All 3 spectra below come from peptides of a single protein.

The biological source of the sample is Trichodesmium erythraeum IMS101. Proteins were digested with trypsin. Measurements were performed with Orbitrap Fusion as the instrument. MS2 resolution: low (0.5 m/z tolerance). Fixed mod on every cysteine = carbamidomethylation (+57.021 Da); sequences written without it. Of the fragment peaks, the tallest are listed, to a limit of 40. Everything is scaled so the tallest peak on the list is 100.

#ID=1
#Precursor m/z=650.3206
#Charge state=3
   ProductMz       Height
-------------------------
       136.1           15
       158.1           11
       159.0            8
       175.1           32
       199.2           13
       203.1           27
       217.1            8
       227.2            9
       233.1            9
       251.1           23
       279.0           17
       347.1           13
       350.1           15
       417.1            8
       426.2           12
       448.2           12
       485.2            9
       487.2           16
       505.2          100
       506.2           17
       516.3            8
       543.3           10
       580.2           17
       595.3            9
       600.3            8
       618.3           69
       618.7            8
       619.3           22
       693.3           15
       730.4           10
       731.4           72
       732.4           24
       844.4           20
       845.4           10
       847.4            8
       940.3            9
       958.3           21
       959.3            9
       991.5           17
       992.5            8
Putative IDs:
1) FMAYTDTQFILLGTGDR [secure, 99%]
What each peak is:
- 136.1: Imm-Y
- 158.1: y1-NH3
- 175.1: y1
- 251.1: a2
- 279.0: b2
- 347.1: y3
- 350.1: b3
- 448.2: y4
- 485.2: a4
- 505.2: y5
- 506.2: y5+i
- 600.3: y6-H2O
- 618.3: y6
- 731.4: y7
- 732.4: y7+i
- 844.4: y8
- 845.4: y8+i
- 940.3: b8-H2O
- 958.3: b8
- 959.3: b8+i
- 991.5: y9
- 992.5: y9+i

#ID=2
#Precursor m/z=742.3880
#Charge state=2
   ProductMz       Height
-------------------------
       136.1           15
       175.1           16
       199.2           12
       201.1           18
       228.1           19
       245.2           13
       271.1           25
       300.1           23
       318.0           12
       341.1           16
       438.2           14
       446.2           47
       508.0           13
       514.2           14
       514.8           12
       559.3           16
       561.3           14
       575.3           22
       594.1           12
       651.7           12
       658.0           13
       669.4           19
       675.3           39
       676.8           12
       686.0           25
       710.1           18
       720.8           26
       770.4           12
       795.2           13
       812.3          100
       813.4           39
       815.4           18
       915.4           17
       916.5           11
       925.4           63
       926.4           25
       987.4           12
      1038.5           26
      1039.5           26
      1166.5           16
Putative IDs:
1) MSVQLLHNDALSR [secure, 99%]
What each peak is:
- 175.1: y1
- 201.1: b2-H2O
- 245.2: y2-NH3
- 300.1: b3-H2O
- 318.0: b3
- 446.2: y4 or b4
- 559.3: b5
- 561.3: y5
- 675.3: y6
- 676.8: y12^2
- 812.3: y7
- 813.4: y7+i
- 925.4: y8
- 926.4: y8+i
- 1038.5: y9 or b9
- 1166.5: y10

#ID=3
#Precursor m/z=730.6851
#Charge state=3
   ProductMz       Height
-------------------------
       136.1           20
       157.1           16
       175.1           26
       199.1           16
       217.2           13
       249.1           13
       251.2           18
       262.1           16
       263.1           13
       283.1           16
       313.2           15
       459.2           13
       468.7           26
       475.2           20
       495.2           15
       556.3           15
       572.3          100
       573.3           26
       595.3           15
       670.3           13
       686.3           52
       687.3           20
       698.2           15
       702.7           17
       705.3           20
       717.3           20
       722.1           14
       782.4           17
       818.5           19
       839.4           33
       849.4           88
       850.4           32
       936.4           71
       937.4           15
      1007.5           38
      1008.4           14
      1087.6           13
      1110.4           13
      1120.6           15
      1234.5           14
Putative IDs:
1) LHGILNGIDM[Oxidation]NFYNPANDR [secure, 99%]
What each peak is:
- 136.1: Imm-Y
- 157.1: y1-H2O
- 175.1: y1
- 251.2: b2
- 475.2: y4
- 572.3: y5
- 573.3: y5+i
- 686.3: y6
- 687.3: y6+i
- 705.3: b7
- 818.5: b8
- 849.4: y7
- 850.4: y7+i
- 1110.4: y9

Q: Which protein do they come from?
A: Glycogen synthase (glgA, Q113E3).

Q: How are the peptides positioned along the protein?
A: LHGILNGIDMNFYNPANDR (221-239), FMAYTDTQFILLGTGDR (297-313), MSVQLLHNDALSR (330-342).

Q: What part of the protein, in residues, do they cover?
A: covered=49; length=460 residues; coverage=11%